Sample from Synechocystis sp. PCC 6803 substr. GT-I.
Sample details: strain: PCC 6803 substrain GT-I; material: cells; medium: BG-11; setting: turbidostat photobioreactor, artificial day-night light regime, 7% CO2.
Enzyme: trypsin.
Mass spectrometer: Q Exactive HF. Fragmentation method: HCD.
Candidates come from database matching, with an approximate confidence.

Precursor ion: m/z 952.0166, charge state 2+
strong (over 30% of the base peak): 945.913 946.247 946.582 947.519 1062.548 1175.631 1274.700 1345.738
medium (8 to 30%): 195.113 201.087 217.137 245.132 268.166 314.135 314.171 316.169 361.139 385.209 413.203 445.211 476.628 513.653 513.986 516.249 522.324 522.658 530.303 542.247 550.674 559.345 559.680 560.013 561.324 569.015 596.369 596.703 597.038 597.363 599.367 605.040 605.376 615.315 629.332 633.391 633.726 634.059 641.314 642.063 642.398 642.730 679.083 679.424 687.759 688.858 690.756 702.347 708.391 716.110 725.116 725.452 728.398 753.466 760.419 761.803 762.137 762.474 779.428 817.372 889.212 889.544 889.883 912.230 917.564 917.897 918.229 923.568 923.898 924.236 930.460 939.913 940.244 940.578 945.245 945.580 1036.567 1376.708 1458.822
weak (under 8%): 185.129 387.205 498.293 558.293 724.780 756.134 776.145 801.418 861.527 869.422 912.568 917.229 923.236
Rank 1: MLAQ[+0.9840]LAVLDPAAFSEVVK
Probability: 99%
Elemental formula: C87H143N19O26S; Theoretical neutral mass: 1902.0172 Da; Share of listed intensity explained: 34%; Bonds covered: 11 of 17; Source protein: Large ribosomal subunit protein bL20 (rplT, P48957); Protein's organism: Synechocystis sp.
Annotation:
561.324,y5
708.391,y6 +F
779.428,y7 +A
947.519,y9 +PA
1062.548,y10 +D
1175.631,y11 +L
1274.700,y12 +V
1345.738,y13 +A
1458.822,y14 +L
245.132,b2 +ML
316.169,b3 +A
445.211,b4 +Q[+0.9840]
558.293,b5 +L
629.332,b6 +A
728.398,b7 +V
217.137,a2
530.303,a5
314.171,LAQ[+0.9840] internal
385.209,AQ[+0.9840]LA internal
387.205,PAAF internal